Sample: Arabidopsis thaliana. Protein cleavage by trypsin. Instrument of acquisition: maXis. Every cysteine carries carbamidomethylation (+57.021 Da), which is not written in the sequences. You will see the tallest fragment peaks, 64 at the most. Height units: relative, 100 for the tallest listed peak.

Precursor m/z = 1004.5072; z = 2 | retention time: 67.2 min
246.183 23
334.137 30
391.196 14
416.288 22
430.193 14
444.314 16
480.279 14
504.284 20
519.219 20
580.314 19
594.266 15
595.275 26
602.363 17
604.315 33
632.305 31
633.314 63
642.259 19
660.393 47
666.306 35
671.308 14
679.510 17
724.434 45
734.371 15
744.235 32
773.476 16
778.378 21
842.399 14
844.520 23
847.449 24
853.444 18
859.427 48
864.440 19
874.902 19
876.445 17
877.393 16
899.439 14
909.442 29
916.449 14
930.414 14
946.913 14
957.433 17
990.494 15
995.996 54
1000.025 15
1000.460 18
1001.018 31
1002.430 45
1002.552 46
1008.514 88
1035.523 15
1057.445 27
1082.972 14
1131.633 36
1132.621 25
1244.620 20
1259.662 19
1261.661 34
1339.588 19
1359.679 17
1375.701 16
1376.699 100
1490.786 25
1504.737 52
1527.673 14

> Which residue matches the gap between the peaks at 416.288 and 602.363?
The gap equals 186.075 and corresponds to tryptophan (W), which has a residue mass of 186.079.

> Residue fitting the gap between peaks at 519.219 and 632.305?
A residue mass of 113.084, that of leucine or isoleucine (L/I), matches the observed gap of 113.086.

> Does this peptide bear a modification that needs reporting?
The answer is no.

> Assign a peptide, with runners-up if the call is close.
DFAGQINLNTSNMWGIVK (fairly confident)

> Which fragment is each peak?
y2 at 246.183, y4 at 416.288, y5 at 602.363, y7 at 847.449, y9 at 1035.523, y12 at 1376.699, b3 at 334.137, b5 at 519.219, b6 at 632.305, b8 at 859.427, y12-NH3 at 1359.679, y16-H2O(2+) at 864.440, b8-NH3 at 842.399, prec-NH3(2+) at 995.996

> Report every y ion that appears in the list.
y2, y4, y5, y7, y9 and y12.

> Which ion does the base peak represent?
It is y12 at m/z 1376.699: the last 12 residues (NLNTSNMWGIVK), charge 1+.

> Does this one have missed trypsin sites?
Missed sites: 0.

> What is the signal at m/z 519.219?
What appears at m/z 519.219 is b5, namely the first 5 residues (DFAGQ), charge 1+.